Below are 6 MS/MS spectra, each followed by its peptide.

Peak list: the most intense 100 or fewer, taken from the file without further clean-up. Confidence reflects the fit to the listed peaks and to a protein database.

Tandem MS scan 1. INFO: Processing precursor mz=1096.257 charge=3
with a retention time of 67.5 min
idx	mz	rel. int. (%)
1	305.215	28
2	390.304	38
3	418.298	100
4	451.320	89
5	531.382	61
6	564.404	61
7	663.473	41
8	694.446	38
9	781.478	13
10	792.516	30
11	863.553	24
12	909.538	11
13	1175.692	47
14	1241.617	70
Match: [TMTpro]-ILYSQC[Carbamidomethyl]GDVMRALGQNPTNAEVLK[TMTpro] selected as M+1 85% / [TMTpro]-ILYSQC[Carbamidomethyl]GDVMRALGQN[Deamidated]PTNAEVLK[TMTpro] 10%
Deamidation and a 13C precursor both add about 1 Da.
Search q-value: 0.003
Peaks accounted for (top candidate):
305.215 → intact tag
390.304 → a1
418.298 → b1
451.320 → y1
531.382 → b2
564.404 → y2
663.473 → y3
694.446 → b3
781.478 → b4
792.516 → y4
863.553 → y5
909.538 → b5
1175.692 → y8
1241.617 → b8

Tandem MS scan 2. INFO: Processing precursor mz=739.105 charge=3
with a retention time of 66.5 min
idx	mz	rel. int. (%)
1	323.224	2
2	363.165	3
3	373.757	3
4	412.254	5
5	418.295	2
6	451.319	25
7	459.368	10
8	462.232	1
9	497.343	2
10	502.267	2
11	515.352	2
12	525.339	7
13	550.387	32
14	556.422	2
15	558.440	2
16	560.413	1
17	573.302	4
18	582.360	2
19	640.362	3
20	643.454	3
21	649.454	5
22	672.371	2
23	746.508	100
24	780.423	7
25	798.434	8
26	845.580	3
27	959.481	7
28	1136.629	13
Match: VLQALGSEPIQYAVPVVK[TMTpro] 99%
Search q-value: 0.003 | Organism: Homo sapiens
Peaks accounted for:
363.165 → QYA internal
373.757 → y4 2+
412.254 → b4
451.319 → y1
462.232 → QYAV internal
497.343 → a5
502.267 → PIQY internal
525.339 → b5
550.387 → y2
573.302 → PIQYA internal
582.360 → b6
649.454 → y3
672.371 → PIQYAV internal
746.508 → y4
780.423 → b8-H2O
798.434 → b8
845.580 → y5
1136.629 → b11

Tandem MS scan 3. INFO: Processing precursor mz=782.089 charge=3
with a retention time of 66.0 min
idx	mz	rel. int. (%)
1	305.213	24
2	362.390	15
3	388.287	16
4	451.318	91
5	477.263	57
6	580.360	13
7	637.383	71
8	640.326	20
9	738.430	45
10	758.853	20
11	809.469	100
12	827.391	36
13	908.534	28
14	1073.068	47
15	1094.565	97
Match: [TMTpro]-GDYYRYLAEVATGEK[TMTpro] selected as M+1 99%
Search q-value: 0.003 | Organism: Homo sapiens
Peaks accounted for:
305.213 → intact tag
451.318 → y1
477.263 → b2
580.360 → y2
637.383 → y3
640.326 → b3
738.430 → y4
809.469 → y5
908.534 → y6

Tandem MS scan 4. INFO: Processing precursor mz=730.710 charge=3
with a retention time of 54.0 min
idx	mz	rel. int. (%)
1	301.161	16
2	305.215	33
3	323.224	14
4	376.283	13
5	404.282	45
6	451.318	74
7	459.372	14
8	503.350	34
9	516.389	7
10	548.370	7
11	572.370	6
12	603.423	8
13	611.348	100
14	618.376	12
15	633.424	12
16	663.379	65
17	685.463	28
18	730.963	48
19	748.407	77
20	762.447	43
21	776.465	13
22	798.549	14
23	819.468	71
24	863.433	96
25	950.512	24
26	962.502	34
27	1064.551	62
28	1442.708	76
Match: [TMTpro]-VVC[Carbamidomethyl]VGMNYVDHC[Carbamidomethyl]K[TMTpro] selected as M+1 99%
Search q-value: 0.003
Peaks accounted for:
305.215 → intact tag
376.283 → a1
404.282 → b1
451.318 → y1
503.350 → b2
611.348 → y2
663.379 → b3
748.407 → y3
762.447 → b4
819.468 → b5
863.433 → y4
950.512 → b6
962.502 → y5
1064.551 → b7

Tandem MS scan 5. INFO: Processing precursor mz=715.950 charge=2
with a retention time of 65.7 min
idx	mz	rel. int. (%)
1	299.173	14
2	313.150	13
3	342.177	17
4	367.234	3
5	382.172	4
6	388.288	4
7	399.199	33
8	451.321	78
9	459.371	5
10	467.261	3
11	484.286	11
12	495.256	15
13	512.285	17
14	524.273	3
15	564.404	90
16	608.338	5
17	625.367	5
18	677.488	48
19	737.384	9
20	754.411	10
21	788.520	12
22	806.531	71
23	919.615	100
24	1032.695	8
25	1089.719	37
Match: NVQGIIEILK[TMTpro] 99%
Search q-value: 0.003 | Organism: Homo sapiens
Peaks accounted for:
299.173 → QGI internal
342.177 → b3
382.172 → b4-NH3
399.199 → b4
451.321 → y1
484.286 → a5
495.256 → b5-NH3
512.285 → b5
564.404 → y2
608.338 → b6-NH3
625.367 → b6
677.488 → y3
737.384 → b7-NH3
754.411 → b7
788.520 → y4-H2O
806.531 → y4
919.615 → y5
1032.695 → y6
1089.719 → y7

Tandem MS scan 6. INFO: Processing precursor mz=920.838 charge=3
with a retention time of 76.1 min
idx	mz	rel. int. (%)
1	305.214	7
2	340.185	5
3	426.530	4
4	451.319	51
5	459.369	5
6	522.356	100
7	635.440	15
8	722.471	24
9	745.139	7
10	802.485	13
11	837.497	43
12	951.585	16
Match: [TMTpro]-ARQAAPC[Carbamidomethyl]VLFFDELDSIAK[TMTpro] selected as M+1 90%
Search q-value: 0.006 | Organism: Homo sapiens
Peaks accounted for:
305.214 → intact tag
451.319 → y1
522.356 → y2
635.440 → y3
722.471 → y4
802.485 → b5
837.497 → y5

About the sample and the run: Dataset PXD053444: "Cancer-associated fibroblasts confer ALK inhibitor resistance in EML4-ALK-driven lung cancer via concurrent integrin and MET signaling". Source species: Homo sapiens. Digestion of the proteins employed trypsin. Instrument used: Q Exactive.